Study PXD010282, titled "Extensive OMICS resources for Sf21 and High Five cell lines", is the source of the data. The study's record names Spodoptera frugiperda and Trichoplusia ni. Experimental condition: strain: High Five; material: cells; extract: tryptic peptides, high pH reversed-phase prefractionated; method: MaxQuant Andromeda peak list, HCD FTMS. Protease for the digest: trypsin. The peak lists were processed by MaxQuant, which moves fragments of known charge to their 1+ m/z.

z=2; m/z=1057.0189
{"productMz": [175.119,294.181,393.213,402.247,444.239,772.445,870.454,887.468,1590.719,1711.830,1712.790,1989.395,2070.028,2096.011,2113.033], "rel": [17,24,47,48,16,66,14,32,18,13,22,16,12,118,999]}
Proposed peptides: {"[-17.0265]-QPIALNNTFEDDVRDNLR": "90%"}
Precursor error: -0.2 ppm
Bond coverage: 5 of 17
Measured neutral mass: 2112.023 Da
Order taken from the database: Q1-A4, L5-D11, V13-D15, N16-L17
Marked peaks:
mz,ion
175.119,y_1
402.247,y_3
772.445,y_6
887.468,y_7
393.213,b_4
870.454,y_7-NH3
1590.719,y_13-NH3
294.181,a_3
2113.033,precursor